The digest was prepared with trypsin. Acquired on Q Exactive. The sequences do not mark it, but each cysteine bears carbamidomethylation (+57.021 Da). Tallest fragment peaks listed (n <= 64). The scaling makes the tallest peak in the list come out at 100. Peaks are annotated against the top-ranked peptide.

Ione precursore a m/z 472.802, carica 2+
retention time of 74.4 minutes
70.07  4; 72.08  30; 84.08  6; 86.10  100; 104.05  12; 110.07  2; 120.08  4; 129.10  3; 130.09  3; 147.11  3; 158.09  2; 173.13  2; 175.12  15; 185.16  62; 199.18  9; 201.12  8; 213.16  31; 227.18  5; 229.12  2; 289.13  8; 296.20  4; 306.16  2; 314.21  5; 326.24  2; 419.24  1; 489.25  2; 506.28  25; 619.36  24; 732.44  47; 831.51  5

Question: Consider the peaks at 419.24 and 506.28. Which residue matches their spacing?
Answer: Here the gap is 87.04, a match for serine (S) with its residue mass of 87.03.

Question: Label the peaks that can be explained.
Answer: 175.12: y1 | 306.16: y2 | 419.24: y3 | 506.28: y4 | 619.36: y5 | 732.44: y6 | 831.51: y7 | 213.16: b2 | 326.24: b3 | 158.09: y1-NH3 | 289.13: y2-NH3 | 489.25: y4-NH3 | 185.16: a2 | 173.13: internal LS-CO | 199.18: internal LL-CO | 201.12: internal LS | 227.18: internal LL | 296.20: internal LLS-H2O | 314.21: internal LLS | 72.08: imm. V | 86.10: imm. L/I | 104.05: imm. M

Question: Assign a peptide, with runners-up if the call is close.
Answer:
1) LVLLSLMR (high)

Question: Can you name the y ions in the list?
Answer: y1, y2, y3, y4, y5, y6 and y7.